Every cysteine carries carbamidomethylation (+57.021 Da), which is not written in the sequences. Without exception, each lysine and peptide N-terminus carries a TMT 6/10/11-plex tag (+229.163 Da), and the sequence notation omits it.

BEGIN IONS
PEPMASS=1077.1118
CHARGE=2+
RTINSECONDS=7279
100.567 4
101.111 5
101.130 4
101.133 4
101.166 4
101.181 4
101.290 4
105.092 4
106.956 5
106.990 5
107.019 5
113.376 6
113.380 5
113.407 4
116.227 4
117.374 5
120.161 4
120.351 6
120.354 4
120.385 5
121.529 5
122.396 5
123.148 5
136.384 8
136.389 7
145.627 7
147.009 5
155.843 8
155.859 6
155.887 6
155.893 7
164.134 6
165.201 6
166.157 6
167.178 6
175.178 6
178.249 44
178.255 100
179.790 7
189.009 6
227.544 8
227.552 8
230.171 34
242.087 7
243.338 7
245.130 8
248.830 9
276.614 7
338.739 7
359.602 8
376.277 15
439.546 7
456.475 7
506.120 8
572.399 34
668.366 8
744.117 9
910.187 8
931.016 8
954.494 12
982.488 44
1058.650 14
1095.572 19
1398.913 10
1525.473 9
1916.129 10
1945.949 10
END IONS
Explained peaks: y(1) (376.277), y(3) (572.399), y(7) (1058.650), b(4) (668.366), b(7) (982.488), b(8) (1095.572), a(7) (954.494), tag ion (230.171)
Match: SFGFGQEIPFELPVK (prob. 0.90)
PTMs: only the fixed ones | Formula: C98[13C]8H159N19[15N]2O26 | Monoisotopic mass: 2152.1974 Da | Mass error: +5.4 ppm | From protein: Peptidoglycan glycosyltransferase (Dhaf_3845, B8FS73) | Observed mass: 2152.209 Da | Residues whose order the peaks leave open: S1-F4, G5-E7, P9-L12, P13-V14

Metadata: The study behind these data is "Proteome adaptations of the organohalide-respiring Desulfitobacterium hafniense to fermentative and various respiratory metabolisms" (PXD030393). The sample is from Desulfitobacterium hafniense DCB-2. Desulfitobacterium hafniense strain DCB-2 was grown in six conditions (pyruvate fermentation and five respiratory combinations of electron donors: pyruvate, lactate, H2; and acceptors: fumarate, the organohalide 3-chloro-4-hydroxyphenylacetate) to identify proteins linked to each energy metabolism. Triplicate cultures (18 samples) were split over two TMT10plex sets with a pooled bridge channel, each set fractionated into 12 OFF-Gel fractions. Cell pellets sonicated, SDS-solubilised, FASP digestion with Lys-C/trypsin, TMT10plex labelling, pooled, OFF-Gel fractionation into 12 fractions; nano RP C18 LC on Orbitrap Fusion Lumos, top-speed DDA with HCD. Sample details: strain: DCB-2; material: cells; extract: OFF-Gel peptide fraction; fraction: 02. enzyme=trypsin. Tandem mass spectra were obtained on Orbitrap Fusion Lumos by means of HCD fragmentation.